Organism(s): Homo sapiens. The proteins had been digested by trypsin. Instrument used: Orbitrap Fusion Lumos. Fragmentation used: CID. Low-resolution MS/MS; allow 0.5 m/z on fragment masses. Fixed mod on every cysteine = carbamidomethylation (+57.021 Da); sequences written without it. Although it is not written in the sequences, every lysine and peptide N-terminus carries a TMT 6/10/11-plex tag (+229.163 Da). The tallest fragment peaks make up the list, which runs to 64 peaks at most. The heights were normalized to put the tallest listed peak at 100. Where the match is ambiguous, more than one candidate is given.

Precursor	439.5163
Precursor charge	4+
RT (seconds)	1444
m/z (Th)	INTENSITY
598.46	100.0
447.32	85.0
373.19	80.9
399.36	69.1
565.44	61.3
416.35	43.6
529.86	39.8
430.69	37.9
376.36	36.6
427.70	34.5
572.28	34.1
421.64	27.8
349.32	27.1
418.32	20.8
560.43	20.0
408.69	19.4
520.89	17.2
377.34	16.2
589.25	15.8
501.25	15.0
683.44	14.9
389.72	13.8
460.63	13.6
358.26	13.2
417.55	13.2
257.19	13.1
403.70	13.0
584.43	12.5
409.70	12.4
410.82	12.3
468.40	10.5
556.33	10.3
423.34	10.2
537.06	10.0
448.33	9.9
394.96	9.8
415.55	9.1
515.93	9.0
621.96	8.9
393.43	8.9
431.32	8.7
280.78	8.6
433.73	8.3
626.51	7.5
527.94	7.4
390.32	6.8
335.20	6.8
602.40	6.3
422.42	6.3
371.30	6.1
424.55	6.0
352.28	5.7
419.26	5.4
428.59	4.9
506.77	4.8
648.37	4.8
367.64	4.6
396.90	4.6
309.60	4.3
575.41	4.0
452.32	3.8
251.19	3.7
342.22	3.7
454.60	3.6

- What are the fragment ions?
  376.36 is y1 | 447.32 is y2 | 560.43 is y3 | 468.40 is y6++ | 537.06 is y7++ | 565.44 is y8++ | 621.96 is y9++ | 416.35 is b2 | 626.51 is b4 | 683.44 is b5 | 529.86 is b8++ | 598.46 is b9++ | 399.36 is b9+++ | 358.26 is y1-H2O or y7+++ | 448.33 is y2 isotope

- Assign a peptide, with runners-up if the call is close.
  {"SVPLGHTHHLAK": 0.99}

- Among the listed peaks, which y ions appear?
  y1, y2, y3, y6, y7, y8 and y9.